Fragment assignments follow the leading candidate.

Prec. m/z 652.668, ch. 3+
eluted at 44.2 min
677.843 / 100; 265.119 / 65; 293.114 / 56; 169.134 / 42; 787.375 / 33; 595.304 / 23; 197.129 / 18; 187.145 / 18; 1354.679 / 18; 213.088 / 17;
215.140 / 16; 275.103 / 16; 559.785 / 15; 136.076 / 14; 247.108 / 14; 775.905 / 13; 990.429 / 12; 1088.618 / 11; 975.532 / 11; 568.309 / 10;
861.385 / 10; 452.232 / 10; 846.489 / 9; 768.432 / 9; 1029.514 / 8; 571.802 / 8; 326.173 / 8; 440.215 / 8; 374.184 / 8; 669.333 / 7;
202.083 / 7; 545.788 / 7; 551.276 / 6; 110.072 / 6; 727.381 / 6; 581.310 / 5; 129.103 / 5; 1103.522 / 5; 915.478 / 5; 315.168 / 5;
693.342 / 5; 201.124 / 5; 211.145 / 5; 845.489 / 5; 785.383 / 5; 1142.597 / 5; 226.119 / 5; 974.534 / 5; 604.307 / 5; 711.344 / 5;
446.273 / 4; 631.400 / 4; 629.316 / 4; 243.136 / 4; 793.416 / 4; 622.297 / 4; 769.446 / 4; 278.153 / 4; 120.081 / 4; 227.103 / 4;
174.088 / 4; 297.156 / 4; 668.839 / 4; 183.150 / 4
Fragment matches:
y3 +HAF	374.184
y7	787.375
y8 +K	915.478
y9 +N	1029.514
y10 +I	1142.597
y10^2	571.802
y11^2 +D	629.316
y12 +P	1354.679
y12^2	677.843
y13^2 +V	727.381
y14^2 +P	775.905
b2 +EY	293.114
y12-18^2	668.839
y12-17^2	669.333
b2-18	275.103
a2	265.119
int PV-28	169.134
int IP-28	183.150
int PV	197.129
int IP	211.145
int PD	213.088
int PQ	226.119
int PDI	326.173
int PDIN	440.215
int PDINK	568.309
int PQSTHA	622.297
immonium H	110.072
immonium F	120.081
immonium Y	136.076
Putative peptide: EYIPVPDINKPQSTHAF, 99%
Chemical formula: C90H134N22O27
Monoisotopic mass: 1954.9789 Da
Matched intensity: 65%
Backbone bonds with an ion: 10 of 16
Source protein: Mediator of RNA polymerase II transcription subunit 23 (MED23, Q9ULK4)
Protein positions: 407-423
Measured neutral mass: 1954.982 Da

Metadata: Origin (species): Homo sapiens. Peptides were fragmented with HCD.